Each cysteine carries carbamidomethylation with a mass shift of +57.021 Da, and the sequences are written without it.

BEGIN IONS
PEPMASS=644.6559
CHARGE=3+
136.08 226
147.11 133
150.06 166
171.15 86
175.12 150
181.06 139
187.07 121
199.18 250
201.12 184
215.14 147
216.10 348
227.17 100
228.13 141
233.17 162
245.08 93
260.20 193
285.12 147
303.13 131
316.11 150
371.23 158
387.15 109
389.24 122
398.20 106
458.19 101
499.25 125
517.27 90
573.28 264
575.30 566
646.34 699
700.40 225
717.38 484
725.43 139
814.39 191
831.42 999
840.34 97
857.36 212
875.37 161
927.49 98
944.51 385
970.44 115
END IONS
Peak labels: 147.11 y(1); 260.20 y(2); 389.24 y(3); 575.30 y(5); 646.34 y(6); 717.38 y(7); 831.42 y(8); 944.51 y(9); 216.10 b(2); 303.13 b(3); 517.27 b(5); 875.37 b(8); 371.23 y(3)-H2O; 814.39 y(8)-NH3; 927.49 y(9)-NH3; 285.12 b(3)-H2O; 398.20 b(4)-H2O; 499.25 b(5)-H2O; 857.36 b(8)-H2O; 970.44 b(9)-H2O; 187.07 internal-GE; 199.18 internal-LL-CO; 201.12 internal-SL; 215.14 internal-LT; 227.17 internal-LL; 228.13 internal-LN; 245.08 internal-DE; 316.11 internal-GEE; 387.15 internal-AGEE
Peptide: SQSLTNDELLNAAGEELK
Posterior probability: 99%
Competing matches: none
Chemical formula: C80H134N22O33 | Intensity explained: 79% | Bond coverage: 12 of 17 | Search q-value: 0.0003 | Protein match: Uncharacterized protein (SMACR_05559, A0A8S8ZTV1)

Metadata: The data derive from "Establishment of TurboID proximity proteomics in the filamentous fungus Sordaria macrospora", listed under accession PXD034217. The biological source of the sample is Sordaria macrospora. Proteolysis: trypsin. Spectra were acquired on Q Exactive HF. Fragments with a clear isotope pattern were recalculated as singly charged ions.